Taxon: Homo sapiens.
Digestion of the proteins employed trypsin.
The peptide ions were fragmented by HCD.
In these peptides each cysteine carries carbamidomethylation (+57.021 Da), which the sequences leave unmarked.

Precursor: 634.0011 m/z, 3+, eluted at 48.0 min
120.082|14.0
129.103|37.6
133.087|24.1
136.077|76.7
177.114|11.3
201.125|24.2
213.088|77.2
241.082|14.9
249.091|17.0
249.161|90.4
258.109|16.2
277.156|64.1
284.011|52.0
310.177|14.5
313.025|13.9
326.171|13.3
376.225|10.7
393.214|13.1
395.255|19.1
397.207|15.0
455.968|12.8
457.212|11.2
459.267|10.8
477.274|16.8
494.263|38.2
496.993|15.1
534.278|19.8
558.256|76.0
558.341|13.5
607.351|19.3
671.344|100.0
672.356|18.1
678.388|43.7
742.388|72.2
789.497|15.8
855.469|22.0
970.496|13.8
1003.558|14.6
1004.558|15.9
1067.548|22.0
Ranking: {"LYVTVQEPDLAITM[Oxidation]YK": 0.99}
Theoretical neutral mass: 1898.9700 Da
Precursor error: +6.1 ppm
Protein match: Intraflagellar transport protein 172 homolog (IFT172, Q9UG01)
Protein's organism: Homo sapiens
Order taken from the database: L1-Y2, V5-E7, Y15-K16
Marked peaks:
120.082|14.0 [none]
129.103|37.6 [y1-H2O]
133.087|24.1 [none]
136.077|76.7 [immonium Y]
177.114|11.3 [none]
201.125|24.2 [int. VT]
213.088|77.2 [int. PD]
241.082|14.9 [none]
249.091|17.0 [int. TM[Oxidation]]
249.161|90.4 [a2]
258.109|16.2 [int. QE]
277.156|64.1 [b2]
284.011|52.0 [none]
310.177|14.5 [y2]
313.025|13.9 [none]
326.171|13.3 [int. PDL]
376.225|10.7 [b3]
393.214|13.1 [y3-CH4SO]
395.255|19.1 [none]
397.207|15.0 [int. PDLA]
455.968|12.8 [none]
457.212|11.2 [y3]
459.267|10.8 [b4-H2O]
477.274|16.8 [b4]
494.263|38.2 [y4-CH4SO]
496.993|15.1 [none]
534.278|19.8 [y9++]
558.256|76.0 [y4]
558.341|13.5 [none]
607.351|19.3 [y5-CH4SO]
671.344|100.0 [y5]
672.356|18.1 [none]
678.388|43.7 [y6-CH4SO]
742.388|72.2 [y6]
789.497|15.8 [none]
855.469|22.0 [y7]
970.496|13.8 [y8]
1003.558|14.6 [none]
1004.558|15.9 [none]
1067.548|22.0 [y9]